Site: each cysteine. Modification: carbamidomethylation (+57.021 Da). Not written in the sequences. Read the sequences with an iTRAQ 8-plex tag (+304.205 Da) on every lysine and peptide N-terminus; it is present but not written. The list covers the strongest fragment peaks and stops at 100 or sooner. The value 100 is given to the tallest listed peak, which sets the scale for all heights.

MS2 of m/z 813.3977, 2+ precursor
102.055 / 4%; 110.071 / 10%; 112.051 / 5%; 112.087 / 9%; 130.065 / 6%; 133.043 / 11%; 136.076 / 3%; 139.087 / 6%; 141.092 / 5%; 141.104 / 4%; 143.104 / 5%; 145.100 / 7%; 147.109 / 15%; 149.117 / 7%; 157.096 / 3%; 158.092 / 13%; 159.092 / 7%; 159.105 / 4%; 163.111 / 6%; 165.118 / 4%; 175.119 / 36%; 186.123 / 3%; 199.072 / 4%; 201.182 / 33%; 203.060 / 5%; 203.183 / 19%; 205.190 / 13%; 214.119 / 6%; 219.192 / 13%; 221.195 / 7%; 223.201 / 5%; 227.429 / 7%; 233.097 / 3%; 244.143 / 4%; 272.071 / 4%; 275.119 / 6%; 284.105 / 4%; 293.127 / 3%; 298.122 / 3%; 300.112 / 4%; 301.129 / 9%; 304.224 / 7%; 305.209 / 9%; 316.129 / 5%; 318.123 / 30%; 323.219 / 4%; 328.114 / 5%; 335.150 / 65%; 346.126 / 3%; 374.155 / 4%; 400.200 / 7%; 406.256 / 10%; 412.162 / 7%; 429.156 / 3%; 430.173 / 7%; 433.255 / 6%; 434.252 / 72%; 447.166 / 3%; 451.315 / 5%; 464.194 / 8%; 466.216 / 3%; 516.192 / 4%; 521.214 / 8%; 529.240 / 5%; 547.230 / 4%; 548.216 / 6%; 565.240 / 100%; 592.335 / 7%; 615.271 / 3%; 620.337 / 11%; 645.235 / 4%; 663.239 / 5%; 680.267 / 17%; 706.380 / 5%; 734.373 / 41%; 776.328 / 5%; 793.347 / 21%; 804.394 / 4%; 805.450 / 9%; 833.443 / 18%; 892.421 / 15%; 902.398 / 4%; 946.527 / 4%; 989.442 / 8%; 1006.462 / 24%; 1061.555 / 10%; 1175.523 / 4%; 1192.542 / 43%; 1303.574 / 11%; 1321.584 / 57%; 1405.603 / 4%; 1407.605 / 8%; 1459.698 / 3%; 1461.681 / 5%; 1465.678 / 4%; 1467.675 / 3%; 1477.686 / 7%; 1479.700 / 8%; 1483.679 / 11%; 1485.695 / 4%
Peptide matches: {"EWNVLDTECR": "high"}
Molecular formula: C62[13C]7H108N19[15N]O23S | Precursor mass error: -0.8 ppm | Intensity explained: 60% | Bonds covered: 9 of 9 | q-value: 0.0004 | Stretches of unproven order: none
Annotation:
* 102.055 = imm E
* 112.087 = imm R-NH3
* 133.043 = imm C(cam)
* 158.092 = y1-NH3
* 159.092 = imm W
* 175.119 = y1
* 186.123 = int(NV-CO)
* 214.119 = int(NV)
* 301.129 = int(WN)
* 318.123 = y2-NH3
* 328.114 = int(DTE-H2O)
* 335.150 = y2
* 346.126 = int(DTE)
* 400.200 = int(WNV)
* 406.256 = a1
* 434.252 = b1
* 447.166 = y3-NH3
* 464.194 = y3
* 547.230 = y4-H2O
* 548.216 = y4-NH3
* 565.240 = y4
* 592.335 = a2
* 620.337 = b2
* 663.239 = y5-NH3
* 680.267 = y5
* 706.380 = a3
* 734.373 = b3
* 776.328 = y6-NH3
* 793.347 = y6
* 804.394 = parent-H2O 2+
* 805.450 = a4
* 833.443 = b4
* 892.421 = y7
* 946.527 = b5
* 989.442 = y8-NH3
* 1006.462 = y8
* 1061.555 = b6
* 1175.523 = y9-NH3
* 1192.542 = y9

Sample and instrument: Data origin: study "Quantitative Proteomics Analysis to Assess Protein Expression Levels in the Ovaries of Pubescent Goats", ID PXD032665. Material from Capra hircus was analysed. Sample conditions: strain: Anhui white goat; material: ovary; itraq mix: prepubertal and pubertal ovaries. Digestion of the proteins employed trypsin. The instrument in this experiment was Q Exactive HF.